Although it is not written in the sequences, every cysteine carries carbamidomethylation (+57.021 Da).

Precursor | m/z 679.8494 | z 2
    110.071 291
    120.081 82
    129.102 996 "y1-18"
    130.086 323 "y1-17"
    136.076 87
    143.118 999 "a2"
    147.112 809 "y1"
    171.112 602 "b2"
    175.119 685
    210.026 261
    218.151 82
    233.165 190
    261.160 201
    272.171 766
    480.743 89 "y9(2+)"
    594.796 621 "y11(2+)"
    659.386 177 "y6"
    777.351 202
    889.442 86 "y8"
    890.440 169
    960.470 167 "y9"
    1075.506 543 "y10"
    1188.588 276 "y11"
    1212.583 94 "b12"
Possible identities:
1. GILDADDARDAVK - 99%
Mods: none; Elemental formula: C56H95N17O22; Explained intensity: 66%; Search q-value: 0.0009; Taxon: Pseudomonas putida; Stretches of unproven order: G1-I2, A8-V12

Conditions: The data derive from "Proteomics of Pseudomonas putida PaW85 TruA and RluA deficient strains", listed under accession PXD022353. The material is from Pseudomonas putida KT2440. Experimental condition: strain: PaW85 (KT2440 isogenic); material: whole cells; genotype: wild type; medium: M9 glucose + casamino acids; time: mid-log phase. Peptides were generated by digestion with trypsin. For these measurements the instrument was LTQ Orbitrap XL.